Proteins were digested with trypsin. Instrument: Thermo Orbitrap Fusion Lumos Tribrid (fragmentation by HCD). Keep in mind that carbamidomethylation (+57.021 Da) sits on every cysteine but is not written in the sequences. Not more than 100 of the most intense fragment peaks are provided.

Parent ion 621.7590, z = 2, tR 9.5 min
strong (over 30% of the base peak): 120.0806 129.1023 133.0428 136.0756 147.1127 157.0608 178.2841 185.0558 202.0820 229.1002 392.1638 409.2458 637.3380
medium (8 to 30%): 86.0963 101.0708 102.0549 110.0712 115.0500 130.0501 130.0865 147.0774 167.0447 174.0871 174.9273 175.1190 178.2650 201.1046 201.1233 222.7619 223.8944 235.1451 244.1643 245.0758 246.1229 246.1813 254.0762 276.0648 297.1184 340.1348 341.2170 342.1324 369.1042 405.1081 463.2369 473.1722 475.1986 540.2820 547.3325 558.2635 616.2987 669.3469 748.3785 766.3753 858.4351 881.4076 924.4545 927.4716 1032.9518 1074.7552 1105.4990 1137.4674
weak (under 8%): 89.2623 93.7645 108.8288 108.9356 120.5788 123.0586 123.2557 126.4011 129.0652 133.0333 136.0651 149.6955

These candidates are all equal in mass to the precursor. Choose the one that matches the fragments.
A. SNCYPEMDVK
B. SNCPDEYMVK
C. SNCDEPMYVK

Select C (SNCDEPMYVK). Matched b and y fragment ions: 4 for A, 5 for B and 8 for C.

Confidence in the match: 0.99
Peak labels: 102.0549 is E immonium | 129.1023 is y1-H2O | 130.0865 is y1-NH3 | 133.0428 is C(cam) immonium | 136.0756 is Y immonium | 147.1127 is y1 | 174.0871 is a2 | 185.0558 is b2-NH3 | 202.0820 is b2 | 246.1813 is y2 | 342.1324 is int(DEP) | 392.1638 is int(PMY) | 405.1081 is int(CDE) | 409.2458 is y3 | 473.1722 is int(DEPM) | 540.2820 is y4 | 637.3380 is y5 | 766.3753 is y6 | 881.4076 is y7 | 1137.4674 is y9-H2O